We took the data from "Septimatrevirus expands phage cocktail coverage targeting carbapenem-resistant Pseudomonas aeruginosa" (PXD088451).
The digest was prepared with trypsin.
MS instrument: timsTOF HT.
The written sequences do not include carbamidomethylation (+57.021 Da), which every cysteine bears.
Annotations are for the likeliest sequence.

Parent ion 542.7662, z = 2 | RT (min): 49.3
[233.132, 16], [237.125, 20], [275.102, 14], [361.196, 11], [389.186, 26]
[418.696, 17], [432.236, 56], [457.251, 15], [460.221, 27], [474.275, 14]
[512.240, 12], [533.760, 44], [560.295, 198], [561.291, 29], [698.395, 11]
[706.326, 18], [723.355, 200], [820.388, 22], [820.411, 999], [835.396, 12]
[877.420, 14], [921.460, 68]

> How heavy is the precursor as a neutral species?
1083.518 Da. Working: subtract the proton mass 1.00728 from the m/z, then multiply by 2.

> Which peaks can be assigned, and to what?
237.125,a2
361.196,y2
432.236,y3
460.221,int(PYQA)
533.760,precursor-H2O^2
560.295,y4
706.326,b6-H2O
723.355,y5
820.411,y6
921.460,y7

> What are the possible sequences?
YTPYQAWR 0.99

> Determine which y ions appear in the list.
y2, y3, y4, y5, y6 and y7.